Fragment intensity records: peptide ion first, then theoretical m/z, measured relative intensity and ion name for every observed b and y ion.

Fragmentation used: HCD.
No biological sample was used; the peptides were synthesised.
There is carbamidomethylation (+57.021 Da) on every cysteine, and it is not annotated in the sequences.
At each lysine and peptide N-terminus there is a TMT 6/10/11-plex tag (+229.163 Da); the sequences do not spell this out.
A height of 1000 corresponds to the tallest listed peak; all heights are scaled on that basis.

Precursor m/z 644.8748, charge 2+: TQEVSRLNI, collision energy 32
331.218: 667 = b1
465.764: 1000 = b6++
522.306: 333 = b7++
579.327: 1000 = b8++
687.387: 333 = b4

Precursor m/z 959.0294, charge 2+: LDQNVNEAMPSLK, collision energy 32
343.254: 300 = b1
376.276: 630 = y1
458.281: 550 = b2
489.360: 220 = y2
576.392: 50 = y3
586.340: 160 = b3
673.445: 1000 = y4
700.383: 250 = b4
730.392: 30 = y11++
799.451: 230 = b5
804.485: 240 = y5
875.522: 210 = y6
913.494: 160 = b6
1004.565: 100 = y7
1042.537: 250 = b7
1113.574: 370 = b8
1118.608: 220 = y8
1217.676: 80 = y9
1244.614: 470 = b9
1331.719: 70 = y10
1341.667: 20 = b10
1428.699: 50 = b11
1459.778: 130 = y11
1541.783: 60 = b12
1574.805: 70 = y12

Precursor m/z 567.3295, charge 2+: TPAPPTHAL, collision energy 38
132.102: 40 = y1
203.139: 30 = y2
331.218: 290 = b1
340.198: 220 = y3
466.264: 330 = b7++
499.308: 1000 = b3
501.782: 100 = b8++
538.298: 20 = y5
596.361: 70 = b4
635.351: 230 = y6
794.461: 670 = b6
803.441: 30 = y8

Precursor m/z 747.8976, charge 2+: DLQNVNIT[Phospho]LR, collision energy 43
175.119: 930 = y1
288.203: 380 = y2
345.197: 1000 = b1
458.281: 370 = b2
586.340: 450 = b3
700.383: 680 = b4
799.451: 180 = b5
913.494: 210 = b6

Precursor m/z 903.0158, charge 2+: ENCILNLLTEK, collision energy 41
359.213: 560 = b1
376.276: 700 = y1
473.256: 410 = b2
505.318: 310 = y2
606.366: 380 = y3
633.286: 1000 = b3
719.450: 200 = y4
746.370: 530 = b4
832.534: 110 = y5
859.455: 350 = b5
946.577: 120 = y6
973.497: 490 = b6
1059.661: 90 = y7
1086.582: 160 = b7
1172.745: 20 = y8
1199.666: 50 = b8
1300.713: 10 = b9
1429.756: 10 = b10
1446.819: 10 = y10